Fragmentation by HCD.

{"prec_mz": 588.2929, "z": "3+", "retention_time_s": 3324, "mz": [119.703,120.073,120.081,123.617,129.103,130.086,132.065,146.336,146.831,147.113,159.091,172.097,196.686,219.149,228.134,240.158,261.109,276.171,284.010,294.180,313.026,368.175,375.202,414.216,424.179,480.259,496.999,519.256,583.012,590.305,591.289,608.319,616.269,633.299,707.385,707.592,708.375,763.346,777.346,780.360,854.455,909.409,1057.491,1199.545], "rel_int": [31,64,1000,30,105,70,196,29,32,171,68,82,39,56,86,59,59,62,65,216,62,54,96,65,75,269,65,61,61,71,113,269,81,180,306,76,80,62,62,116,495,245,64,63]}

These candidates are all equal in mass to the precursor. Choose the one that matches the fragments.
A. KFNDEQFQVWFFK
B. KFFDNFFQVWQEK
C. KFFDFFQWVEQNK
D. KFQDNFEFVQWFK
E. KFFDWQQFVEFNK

Answer: D, KFQDNFEFVQWFK.

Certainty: 99%
Fragment matches:
  147.11 y1
  294.18 y2
  480.26 y3
  608.32 y4
  707.39 y5
  854.46 y6
  276.17 b2
  519.26 b4
  633.30 b5
  780.36 b6
  909.41 b7
  129.10 y1-H2O
  130.09 y1-NH3
  590.31 y4-H2O
  591.29 y4-NH3
  616.27 b5-NH3
  763.35 b6-NH3
  228.13 internal VQ
  375.20 internal FVQ
  414.22 internal VQW
  120.08 imm F
  159.09 imm W